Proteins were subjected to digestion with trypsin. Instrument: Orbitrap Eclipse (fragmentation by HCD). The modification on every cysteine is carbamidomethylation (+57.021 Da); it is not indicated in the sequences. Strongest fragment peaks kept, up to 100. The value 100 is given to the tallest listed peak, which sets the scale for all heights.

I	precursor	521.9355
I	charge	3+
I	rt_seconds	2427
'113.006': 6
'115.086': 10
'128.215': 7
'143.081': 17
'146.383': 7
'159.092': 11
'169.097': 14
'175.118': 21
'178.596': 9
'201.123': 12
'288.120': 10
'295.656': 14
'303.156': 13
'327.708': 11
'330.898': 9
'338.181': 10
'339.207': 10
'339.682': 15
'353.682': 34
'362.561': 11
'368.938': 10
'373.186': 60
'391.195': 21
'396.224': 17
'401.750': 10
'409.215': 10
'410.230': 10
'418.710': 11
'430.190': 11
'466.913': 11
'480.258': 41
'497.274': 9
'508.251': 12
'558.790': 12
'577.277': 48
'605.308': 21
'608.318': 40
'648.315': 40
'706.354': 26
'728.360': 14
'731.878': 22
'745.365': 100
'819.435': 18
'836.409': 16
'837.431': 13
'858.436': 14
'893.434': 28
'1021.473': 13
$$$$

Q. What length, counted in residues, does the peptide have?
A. It has 13 residues.

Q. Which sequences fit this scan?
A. TPLQHELPAWSER
Assignment confidence: 99%

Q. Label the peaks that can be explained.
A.
175.12	y1 +R
391.20	y3 +SE
577.28	y4 +W
648.32	y5 +A
745.37	y6 +P
373.19	y6++
858.44	y7 +L
731.88	y12++
706.35	b6
353.68	b6++
819.44	b7 +L
169.10	internal-PA
339.21	internal-PLQ
508.25	internal-LQHE
605.31	internal-PLQHE
159.09	Imm-W